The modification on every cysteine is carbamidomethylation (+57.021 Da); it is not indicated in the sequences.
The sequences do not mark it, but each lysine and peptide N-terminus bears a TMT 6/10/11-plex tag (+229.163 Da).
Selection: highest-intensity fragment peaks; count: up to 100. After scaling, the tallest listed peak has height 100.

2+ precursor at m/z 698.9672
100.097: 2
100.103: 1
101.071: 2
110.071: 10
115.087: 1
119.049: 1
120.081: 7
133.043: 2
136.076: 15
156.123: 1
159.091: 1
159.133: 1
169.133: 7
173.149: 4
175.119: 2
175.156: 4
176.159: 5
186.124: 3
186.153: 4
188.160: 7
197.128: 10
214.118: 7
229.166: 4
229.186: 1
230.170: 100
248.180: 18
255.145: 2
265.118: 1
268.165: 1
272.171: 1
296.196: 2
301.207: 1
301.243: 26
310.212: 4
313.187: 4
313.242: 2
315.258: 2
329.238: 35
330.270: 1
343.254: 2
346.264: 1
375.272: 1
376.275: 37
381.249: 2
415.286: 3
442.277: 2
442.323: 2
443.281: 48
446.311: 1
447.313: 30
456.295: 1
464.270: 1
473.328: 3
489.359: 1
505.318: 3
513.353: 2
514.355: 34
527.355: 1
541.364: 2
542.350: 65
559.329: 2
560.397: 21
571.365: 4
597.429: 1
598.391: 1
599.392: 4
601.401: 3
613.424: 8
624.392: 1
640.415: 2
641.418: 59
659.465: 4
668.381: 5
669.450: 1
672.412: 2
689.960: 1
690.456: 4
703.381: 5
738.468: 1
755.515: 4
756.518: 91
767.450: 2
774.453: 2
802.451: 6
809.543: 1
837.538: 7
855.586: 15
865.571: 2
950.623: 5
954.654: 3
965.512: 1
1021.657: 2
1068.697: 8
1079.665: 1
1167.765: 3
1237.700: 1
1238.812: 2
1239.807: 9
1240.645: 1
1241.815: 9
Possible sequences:
* VNVVPVIAK	0.99
Formula: C60[13C]8H119N13[15N]2O15
Precursor error: -1.5 ppm
Share of listed intensity explained: 76%
Backbone bonds with an ion: 8 of 8
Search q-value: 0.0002
Source protein: Septin (SEPTIN2, I3JWT8)
Taxon: Oreochromis niloticus
Observed mass: 1395.920 Da
Identified fragments: int(VP-CO) (169.133), int(NV-CO) (186.124), int(VP) (197.128), int(NV) (214.118), whole tag (230.170), int(VVP) (296.196), a1+ (301.243), int(PVI) (310.212), int(NVV) (313.187), b1+ (329.238), y1+ (376.275), int(PVIA) (381.249), a2+ (415.286), b2+ (443.281), y2+ (447.313), a3+ (514.355), b3+ (542.350), y3+ (560.397), a4+ (613.424), b4-NH3+ (624.392), b4+ (641.418), y4+ (659.465), precursor-H2O++ (689.960), precursor-NH3++ (690.456), b5+ (738.468), y5+ (756.518), a6+ (809.543), b6+ (837.538), y6+ (855.586), b7+ (950.623), y7+ (954.654), b8+ (1021.657), y8+ (1068.697)

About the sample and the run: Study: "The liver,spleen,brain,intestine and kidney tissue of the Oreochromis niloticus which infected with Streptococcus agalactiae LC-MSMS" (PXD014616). Origin (species): Oreochromis niloticus niloticus. Conditions of this sample: fraction: 10. Proteins were subjected to digestion with trypsin. How were the spectra acquired? On Q Exactive, using HCD.